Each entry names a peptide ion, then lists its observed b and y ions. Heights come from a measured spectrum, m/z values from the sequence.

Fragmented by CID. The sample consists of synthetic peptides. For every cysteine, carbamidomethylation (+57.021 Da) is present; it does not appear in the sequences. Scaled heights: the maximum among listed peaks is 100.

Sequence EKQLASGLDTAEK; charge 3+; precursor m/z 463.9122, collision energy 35
147.113	4	y1
174.100	1	y3++
224.624	2	y4++
250.147	1	b4++
258.145	8	b2
282.137	3	y5++
285.666	7	b5++
329.182	3	b6++
338.679	17	y6++
347.193	9	y3
357.693	5	b7++
367.190	27	y7++
410.706	100	y8++
414.235	19	b8++
446.225	90	y9++
448.240	19	y4
471.748	1	b9++
499.287	4	b4
502.767	4	y10++
522.272	2	b10++
557.791	6	b11++
563.267	93	y5
566.796	4	y11++
570.325	13	b5
622.312	18	b12++
630.843	3	y12++
657.357	6	b6
676.351	26	y6
714.378	3	b7
733.373	37	y7
820.405	47	y8
827.462	1	b8
891.442	1	y9

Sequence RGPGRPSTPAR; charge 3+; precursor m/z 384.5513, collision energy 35
123.582	1	y2++
184.606	1	b4++
214.130	12	b2
222.632	1	y4++
246.156	1	y2
266.148	1	y5++
314.674	1	y6++
343.209	30	y3
354.699	3	b7++
368.204	26	b4
421.236	2	y8++
444.257	14	y4
453.749	8	b9++
469.762	22	y9++
489.267	60	b10++
498.273	100	y10++
524.305	6	b5
531.289	10	y5
621.358	1	b6
628.341	65	y6
708.390	1	b7
784.442	1	y7
809.438	1	b8
841.464	1	y8
906.490	1	b9
938.517	1	y9
977.528	1	b10

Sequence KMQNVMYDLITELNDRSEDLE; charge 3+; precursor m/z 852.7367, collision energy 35
260.143	1	b2
261.145	2	y2
301.160	1	b5++
366.680	1	b6++
376.171	2	y3
388.201	1	b3
432.191	1	y7++
448.212	1	b7++
489.212	1	y8++
502.244	1	b4
505.214	2	y4
562.267	2	b9++
592.246	4	y5
601.313	2	b5
610.276	1	y10++
618.809	5	b10++
660.799	3	y11++
669.333	4	b11++
717.341	5	y12++
732.353	2	b6
733.855	6	b12++
748.347	2	y6
773.883	2	y13++
790.397	13	b13++
831.397	5	y14++
847.418	1	b14++
863.374	2	y7
895.416	1	b7
904.932	4	b15++
912.929	1	y15++
977.417	8	y8
978.449	3	y16++
982.982	21	b16++
1010.443	2	b8
1026.498	13	b17++
1090.501	3	y9
1091.019	36	b18++
1123.527	3	b9
1148.533	100	b19++
1149.034	100	y19++
1205.075	45	b20++
1214.554	2	y20++
1219.544	1	y10
1236.612	3	b10
1320.591	2	y11
1337.659	1	b11
1433.675	1	y12
1466.702	1	b12
1546.760	1	y13
1579.786	1	b13
1661.786	1	y14

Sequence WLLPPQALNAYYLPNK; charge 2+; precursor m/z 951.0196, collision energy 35
300.171	2	b2
358.208	3	y3
413.255	2	b3
471.293	1	y4
510.307	1	b4
607.360	1	b5
634.356	1	y5
647.843	1	y11++
696.370	1	y12++
735.419	1	b6
744.896	100	y13++
797.419	1	y6
801.438	14	y14++
806.456	1	b7
857.980	1	y15++
868.456	1	y7
919.540	1	b8
982.499	1	y8
1033.583	1	b9
1095.583	1	y9
1104.620	1	b10
1166.620	1	y10
1267.683	1	b11
1294.679	1	y11
1391.732	2	y12
1430.747	1	b12
1488.785	12	y13
1543.831	3	b13
1601.869	1	y14
1640.884	1	b14
1714.953	1	y15
1754.927	1	b15

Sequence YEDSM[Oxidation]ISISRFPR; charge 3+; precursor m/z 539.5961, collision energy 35
175.119	1	y1
272.172	1	y2
288.174	1	y4++
293.113	14	b2
331.690	1	y5++
388.232	2	y6++
408.140	3	b3
419.240	1	y3
431.748	3	y7++
488.290	3	y8++
495.172	1	b4
561.808	2	y9++
575.341	1	y4
605.324	12	y10++
642.208	1	b5
662.373	1	y5
662.838	100	y11++
673.308	1	b11++
727.359	20	y12++
755.292	1	b6
775.457	1	y6
842.324	1	b7
862.489	1	y7
955.408	1	b8
1042.440	1	b9

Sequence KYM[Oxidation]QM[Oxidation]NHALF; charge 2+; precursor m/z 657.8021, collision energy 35
279.170	2	y2
292.166	3	b2
301.158	1	y5++
374.676	1	y6++
439.201	1	b3
483.202	27	b7++
487.266	22	y4
512.223	2	y8++
518.721	75	b8++
567.260	14	b4
575.263	100	b9++
593.755	16	y9++
601.309	4	y5
714.295	2	b5
748.345	1	y6
828.338	4	b6
876.403	6	y7
965.397	4	b7
1023.439	3	y8
1036.434	2	b8
1186.502	6	y9

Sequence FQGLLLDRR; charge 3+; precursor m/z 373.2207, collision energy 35
166.114	5	y2++
175.119	1	y1
223.627	1	y3++
276.134	18	b2
280.169	1	y4++
331.220	4	y2
333.156	1	b3
336.711	1	y5++
393.253	1	y6++
421.764	100	y7++
446.240	1	b4
446.247	1	y3
485.793	15	y8++
559.324	1	b5
559.331	1	y4
672.408	1	b6
672.415	1	y5
785.499	1	y6
787.435	1	b7

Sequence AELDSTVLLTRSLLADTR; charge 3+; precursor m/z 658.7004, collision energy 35
196.100	1	y3++
201.087	4	b2
276.167	3	y2
288.161	1	y5++
314.171	2	b3
388.219	1	y7++
391.194	2	y3
429.198	2	b4
462.231	10	y4
466.270	4	y8++
516.230	1	b5
516.793	6	y9++
573.336	8	y10++
575.315	26	y5
600.335	7	b11++
617.278	2	b6
629.878	13	y11++
643.851	10	b12++
679.412	7	y12++
688.399	3	y6
700.393	12	b13++
716.346	2	b7
729.936	4	y13++
756.935	11	b14++
773.452	13	y14++
775.431	11	y7
792.454	3	b15++
829.430	2	b8
830.965	36	y15++
849.967	2	b16++
887.507	100	y16++
900.491	1	b17++
931.532	1	y8
942.514	3	b9
952.028	2	y17++
1032.580	1	y9
1043.562	1	b10
1145.664	1	y10
1199.663	1	b11
1286.695	1	b12
1399.779	1	b13
1458.864	1	y13
1660.923	1	y15

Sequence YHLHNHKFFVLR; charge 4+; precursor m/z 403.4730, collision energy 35
144.605	1	y2++
151.068	1	b2++
175.119	12	y1
184.429	1	b4+++
194.139	3	y3++
207.610	2	b3++
222.443	1	b5+++
267.674	9	y4++
268.130	4	b6+++
270.506	2	y6+++
276.140	17	b4++
288.203	53	y2
301.130	46	b2
310.828	11	b7+++
316.192	11	y7+++
333.161	16	b5++
341.208	7	y5++
354.207	41	y8+++
359.851	25	b8+++
387.271	47	y3
399.893	1	y9+++
401.691	1	b6++
405.255	1	y6++
414.214	7	b3
437.588	92	y10+++
441.896	20	b10+++
465.738	19	b7++
473.785	30	y7++
483.274	100	y11+++
530.806	40	y8++
534.340	31	y4
539.273	22	b8++
551.273	9	b4
599.336	8	y9++
612.807	8	b9++
662.341	1	b10++
665.315	3	b5
681.408	16	y5
802.374	1	b6
809.503	2	y6